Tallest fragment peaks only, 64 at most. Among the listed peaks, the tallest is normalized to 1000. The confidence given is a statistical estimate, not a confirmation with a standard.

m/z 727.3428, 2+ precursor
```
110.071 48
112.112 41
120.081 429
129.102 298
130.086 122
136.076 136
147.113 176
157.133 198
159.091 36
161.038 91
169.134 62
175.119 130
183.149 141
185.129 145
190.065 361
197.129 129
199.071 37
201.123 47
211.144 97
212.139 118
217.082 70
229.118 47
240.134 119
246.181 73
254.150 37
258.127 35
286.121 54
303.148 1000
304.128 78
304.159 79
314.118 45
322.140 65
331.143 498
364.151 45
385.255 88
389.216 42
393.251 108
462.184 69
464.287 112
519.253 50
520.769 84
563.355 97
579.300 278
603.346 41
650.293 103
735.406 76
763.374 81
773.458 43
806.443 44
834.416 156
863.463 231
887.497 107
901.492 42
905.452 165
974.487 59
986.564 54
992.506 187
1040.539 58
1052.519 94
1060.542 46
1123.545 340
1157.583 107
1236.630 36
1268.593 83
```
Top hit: (+57.02)-C(+57.02)LMEGAGDVAFVK
Conf.: 65%
Marked peaks: 147.113 [y1] | 246.181 [y2] | 393.251 [y3] | 464.287 [y4] | 563.355 [y5] | 735.406 [y7] | 806.443 [y8] | 863.463 [y9] | 992.506 [y10] | 1123.545 [y11] | 1236.630 [y12] | 331.143 [b2] | 462.184 [b3] | 129.102 [y1-H2O] | 130.086 [y1-NH3] | 974.487 [y10-H2O] | 190.065 [a1] | 303.148 [a2] | 120.081 [F immonium]

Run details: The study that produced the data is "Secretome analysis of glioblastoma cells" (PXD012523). The sample was sourced from Homo sapiens. Proteins were digested with trypsin. MS instrument: Q Exactive | fragmentation: HCD.